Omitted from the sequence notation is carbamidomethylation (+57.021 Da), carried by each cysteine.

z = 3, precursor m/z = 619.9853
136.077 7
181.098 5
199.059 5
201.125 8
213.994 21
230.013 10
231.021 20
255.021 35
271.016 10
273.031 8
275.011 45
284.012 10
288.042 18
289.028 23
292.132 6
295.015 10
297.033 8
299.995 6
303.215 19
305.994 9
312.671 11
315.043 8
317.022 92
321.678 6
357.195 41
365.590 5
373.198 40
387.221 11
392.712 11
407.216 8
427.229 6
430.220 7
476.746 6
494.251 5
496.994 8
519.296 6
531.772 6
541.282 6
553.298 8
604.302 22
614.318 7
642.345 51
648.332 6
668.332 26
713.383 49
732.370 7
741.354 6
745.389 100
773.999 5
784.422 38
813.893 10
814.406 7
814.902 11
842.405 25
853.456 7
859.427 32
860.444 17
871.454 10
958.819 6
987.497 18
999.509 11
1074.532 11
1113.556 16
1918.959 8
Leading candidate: RMVPSAAASQNPESEKR (99%)
PTMs: none
Monoisotopic mass: 1856.9163 Da
Explained intensity: 51%
Protein: Serine protease FAM111A (FAM111A, Q96PZ2)
Position in protein: 271-287
Protein's organism: Homo sapiens
Measured neutral mass: 1856.934 Da
Assigned peaks: y2 at 303.22, b6-H2O²⁺ at 312.67, b6²⁺ at 321.68, b7²⁺ at 357.20, y6²⁺ at 373.20, b3 at 387.22, b8²⁺ at 392.71, b9-H2O²⁺ at 427.23, y7²⁺ at 430.22, y8²⁺ at 494.25, y4 at 519.30, b5-H2O at 553.30, precursor-NH3³⁺ at 614.32, b6 at 642.35, y5 at 648.33, b7 at 713.38, y6 at 745.39, b8 at 784.42, b16²⁺ at 842.41, b9-H2O at 853.46, y7 at 859.43, b9 at 871.45, y8 at 987.50, b10 at 999.51, y9 at 1074.53, b11 at 1113.56

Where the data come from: This one is from Homo sapiens. The protease used was trypsin. How were the ions fragmented? By HCD.